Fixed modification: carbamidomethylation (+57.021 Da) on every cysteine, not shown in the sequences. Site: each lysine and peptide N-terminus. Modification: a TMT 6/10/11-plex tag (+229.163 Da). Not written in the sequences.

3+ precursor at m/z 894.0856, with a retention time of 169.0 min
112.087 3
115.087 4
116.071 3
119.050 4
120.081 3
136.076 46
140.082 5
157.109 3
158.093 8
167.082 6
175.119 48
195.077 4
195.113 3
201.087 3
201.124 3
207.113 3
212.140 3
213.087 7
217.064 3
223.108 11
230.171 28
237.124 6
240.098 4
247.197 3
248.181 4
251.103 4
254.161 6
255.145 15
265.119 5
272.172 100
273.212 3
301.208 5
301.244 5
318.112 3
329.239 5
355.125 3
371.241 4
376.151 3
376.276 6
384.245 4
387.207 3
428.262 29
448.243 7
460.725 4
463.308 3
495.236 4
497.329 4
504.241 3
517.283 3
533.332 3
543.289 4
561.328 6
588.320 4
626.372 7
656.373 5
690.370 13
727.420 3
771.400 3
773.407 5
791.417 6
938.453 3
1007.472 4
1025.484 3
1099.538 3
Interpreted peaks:
immonium R-17	112.09
immonium Y	136.08
y1-18	157.11
y1-17	158.09
y1	175.12
internal-AE	201.09
internal-SY-28	223.11
intact tag	230.17
internal-TY-28	237.12
internal-SY	251.10
y2-18	254.16
y2-17	255.15
internal-TY	265.12
y2	272.17
a1	273.21
b1	301.21
y3	371.24
b2-64	384.25
y4	428.26
b2	448.24
b3-64	497.33
a3	533.33
y5	543.29
b3	561.33
b4-64	626.37
y6	656.37
b4	690.37
b5-64	727.42
y7	771.40
b5-18	773.41
b5	791.42
b6	938.45
b7-18	1007.47
b7	1025.48
y10	1099.54
Best hit: AM[Oxidation]LETM[Oxidation]SYETYAEQDLDGVPR
Estimated probability: 99%
PTMs: oxidation on M2 and oxidation on M6
Theoretical neutral mass: 2679.2247 Da
Explained intensity: 79%
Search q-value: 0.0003

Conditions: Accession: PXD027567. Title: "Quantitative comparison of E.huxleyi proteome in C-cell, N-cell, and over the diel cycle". The sample was sourced from Emiliania huxleyi. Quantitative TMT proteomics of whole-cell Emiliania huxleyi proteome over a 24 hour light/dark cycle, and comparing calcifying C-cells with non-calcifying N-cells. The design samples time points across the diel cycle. The sample was digested using trypsin. The instrument in this experiment was Q Exactive HF; ions were fragmented by HCD.